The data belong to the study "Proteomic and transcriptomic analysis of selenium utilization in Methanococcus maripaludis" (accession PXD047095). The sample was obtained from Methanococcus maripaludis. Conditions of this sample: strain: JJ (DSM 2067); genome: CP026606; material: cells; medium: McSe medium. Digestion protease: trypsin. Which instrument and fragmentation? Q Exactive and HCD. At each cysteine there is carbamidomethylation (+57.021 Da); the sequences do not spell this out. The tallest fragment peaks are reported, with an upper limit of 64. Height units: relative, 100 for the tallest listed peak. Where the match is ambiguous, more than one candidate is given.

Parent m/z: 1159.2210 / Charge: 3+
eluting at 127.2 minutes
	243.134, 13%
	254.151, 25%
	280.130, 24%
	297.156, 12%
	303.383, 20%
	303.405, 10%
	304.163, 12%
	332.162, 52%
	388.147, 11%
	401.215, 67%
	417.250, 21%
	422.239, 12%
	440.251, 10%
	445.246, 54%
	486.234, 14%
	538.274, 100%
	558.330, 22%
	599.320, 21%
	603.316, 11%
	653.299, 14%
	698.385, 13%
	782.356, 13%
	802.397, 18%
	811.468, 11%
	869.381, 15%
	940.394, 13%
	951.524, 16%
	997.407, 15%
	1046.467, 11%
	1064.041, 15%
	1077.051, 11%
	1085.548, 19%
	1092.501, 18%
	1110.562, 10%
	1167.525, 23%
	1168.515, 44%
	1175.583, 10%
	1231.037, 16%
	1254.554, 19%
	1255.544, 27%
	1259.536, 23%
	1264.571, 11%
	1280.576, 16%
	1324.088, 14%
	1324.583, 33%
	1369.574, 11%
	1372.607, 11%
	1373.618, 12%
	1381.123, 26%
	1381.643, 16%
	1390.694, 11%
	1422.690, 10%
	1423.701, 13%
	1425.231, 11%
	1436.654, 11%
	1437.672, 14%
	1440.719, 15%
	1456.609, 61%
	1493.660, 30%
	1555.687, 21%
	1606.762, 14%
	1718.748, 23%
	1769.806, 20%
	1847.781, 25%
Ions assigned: 243.134 [int. IE], 254.151 [b3-H2O], 304.163 [y2], 332.162 [int. PAY], 401.215 [y3], 422.239 [b5-H2O], 440.251 [b5], 445.246 [int. PAYL], 538.274 [y4], 558.330 [int. PAYLI], 603.316 [b6], 653.299 [y5], 698.385 [b7-H2O], 782.356 [y6], 811.468 [b8-H2O], 869.381 [y7], 1168.515 [y10], 1231.037 [y22²⁺], 1255.544 [y11], 1280.576 [y23²⁺], 1324.088 [y24²⁺], 1324.583 [y24²⁺ iso1], 1369.574 [y12], 1456.609 [y13], 1555.687 [y14], 1718.748 [y15], 1847.781 [y16]
Possible identities: {"VTAPAYLISVAENDAIEYVSNSPMASEN[+0.9840]HPER": "99%"}
Molecular formula: C150H231N39O54S
Theoretical neutral mass: 3474.6249 Da
Precursor mass error: +4.7 ppm
Share of listed intensity explained: 56%
Source protein: Small ribosomal subunit protein uS4 (rps4, Q6LXN0)
Residues: 138-169
Organism: Methanococcus maripaludis
Observed mass: 3474.641 Da